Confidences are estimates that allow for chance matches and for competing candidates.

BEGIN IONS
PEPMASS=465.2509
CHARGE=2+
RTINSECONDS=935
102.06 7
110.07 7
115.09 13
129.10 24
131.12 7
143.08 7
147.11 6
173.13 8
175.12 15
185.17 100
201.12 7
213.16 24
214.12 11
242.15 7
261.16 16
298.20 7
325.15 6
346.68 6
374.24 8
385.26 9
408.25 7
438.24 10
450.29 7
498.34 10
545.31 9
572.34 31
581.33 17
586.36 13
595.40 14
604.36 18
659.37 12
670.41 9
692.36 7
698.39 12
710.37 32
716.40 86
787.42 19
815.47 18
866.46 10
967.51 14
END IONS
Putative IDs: {"AAGANPMGIK": 0.85}
Theoretical neutral mass: 928.4800 Da
Backbone bonds with an ion: 3 of 9
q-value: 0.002
Organism: Acididesulfobacillus acetoxydans
Neutral mass: 928.487 Da
Residues the ladder does not order: G3-N5, P6-I9
Peak labels: 129.10 [y1-H2O], 787.42 [y8], 115.09 [a2], 545.31 [y5], 143.08 [b2], 147.11 [y1]

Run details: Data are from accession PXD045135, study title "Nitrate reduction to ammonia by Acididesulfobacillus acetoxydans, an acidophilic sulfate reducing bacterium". Material from Acididesulfobacillus acetoxydans was analysed. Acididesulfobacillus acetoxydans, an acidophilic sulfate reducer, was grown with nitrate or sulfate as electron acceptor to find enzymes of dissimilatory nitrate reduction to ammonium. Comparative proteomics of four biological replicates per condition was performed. Sample details: strain: DSM 29876; material: cells; medium: anoxic basal medium with glycerol and yeast extract; time: mid-exponential phase; treatment: nitrate as electron acceptor (20 mM nitrate). The proteins had been digested by trypsin. Fragmentation was carried out by HCD, with Orbitrap Exploris 480 as the instrument.